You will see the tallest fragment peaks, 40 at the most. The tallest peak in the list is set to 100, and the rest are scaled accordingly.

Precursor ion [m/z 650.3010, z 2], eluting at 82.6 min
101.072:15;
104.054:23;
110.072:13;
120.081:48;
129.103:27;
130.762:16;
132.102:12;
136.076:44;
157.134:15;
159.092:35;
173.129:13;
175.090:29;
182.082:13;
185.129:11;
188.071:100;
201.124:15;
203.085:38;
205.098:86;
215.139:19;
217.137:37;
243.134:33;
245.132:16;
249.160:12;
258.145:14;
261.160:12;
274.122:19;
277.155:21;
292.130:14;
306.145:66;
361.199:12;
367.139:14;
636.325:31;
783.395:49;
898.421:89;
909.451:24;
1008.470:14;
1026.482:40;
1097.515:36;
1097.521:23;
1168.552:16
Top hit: MAAQDFFQRW
Confidence in the match: 99%
PTMs: none; Formula: C60H82N16O15S; Error: +0.6 ppm; Intensity explained: 50%; Cleavages seen: 8 of 9; Protein: AP-2 complex subunit alpha-1 (AP2A1, O95782); Location: 870-879; Neutral mass: 1298.587 Da; Residues whose order the peaks leave open: F7-Q8
Peak annotations:
* 101.07 = Q immonium
* 104.05 = M immonium
* 120.08 = F immonium
* 159.09 = W immonium
* 175.09 = a2
* 203.09 = b2
* 205.10 = y1
* 274.12 = b3
* 361.20 = y2
* 636.33 = y4
* 783.40 = y5
* 898.42 = y6
* 1008.47 = y7-H2O
* 1026.48 = y7
* 1097.52 = y8
* 1168.55 = y9

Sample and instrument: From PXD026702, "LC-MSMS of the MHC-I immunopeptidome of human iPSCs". Sampled organism(s): Homo sapiens. Undigested sample; no protease applied. Acquisition was done on Q Exactive HF.